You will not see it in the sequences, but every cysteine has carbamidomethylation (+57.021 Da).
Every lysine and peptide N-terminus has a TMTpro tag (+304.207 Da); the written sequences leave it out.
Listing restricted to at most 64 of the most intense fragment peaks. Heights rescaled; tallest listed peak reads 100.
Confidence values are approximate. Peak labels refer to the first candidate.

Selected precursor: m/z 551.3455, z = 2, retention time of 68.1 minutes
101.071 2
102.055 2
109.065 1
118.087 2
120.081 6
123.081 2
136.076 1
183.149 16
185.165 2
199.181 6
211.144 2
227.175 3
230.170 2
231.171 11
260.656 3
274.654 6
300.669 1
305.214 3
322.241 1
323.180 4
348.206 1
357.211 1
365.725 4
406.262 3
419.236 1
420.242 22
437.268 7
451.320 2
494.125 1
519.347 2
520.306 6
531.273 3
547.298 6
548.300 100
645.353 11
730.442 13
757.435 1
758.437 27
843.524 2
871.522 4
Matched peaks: y1 = 118.087 | y2 = 231.171 | b1 = 420.242 | b2 = 548.300 | b3 = 645.353 | b4 = 758.437 | b5 = 871.522 | b2-17 = 531.273 | a2 = 520.306 | a4 = 730.442 | a5 = 843.524 | internal PI-28 = 183.149 | internal II-28 = 199.181 | internal PI = 211.144 | internal II = 227.175 | Q immonium = 101.071 | tag ion = 305.214
Best match: DQPIILV (0.99)
Modified residues: only the fixed ones | Calculated monoisotopic mass: 1100.6766 Da | Error: -0.1 ppm | Intensity explained: 79% | Bonds covered: 6 of 6 | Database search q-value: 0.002 | Protein: Malate dehydrogenase, cytoplasmic (MDH1, P40925) | Measured neutral mass: 1100.676 Da | Order not shown by the fragments: none

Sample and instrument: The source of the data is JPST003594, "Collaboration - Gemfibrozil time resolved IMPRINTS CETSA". The sample under study is from Homo sapiens. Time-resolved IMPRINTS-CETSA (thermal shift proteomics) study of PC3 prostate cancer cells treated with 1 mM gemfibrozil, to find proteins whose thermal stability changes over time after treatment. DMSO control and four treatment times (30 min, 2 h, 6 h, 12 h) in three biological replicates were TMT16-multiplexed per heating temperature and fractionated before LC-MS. Sample conditions: strain: PC3; fraction: 7. The proteins had been digested by trypsin. Instrument: Q Exactive (fragmentation by HCD).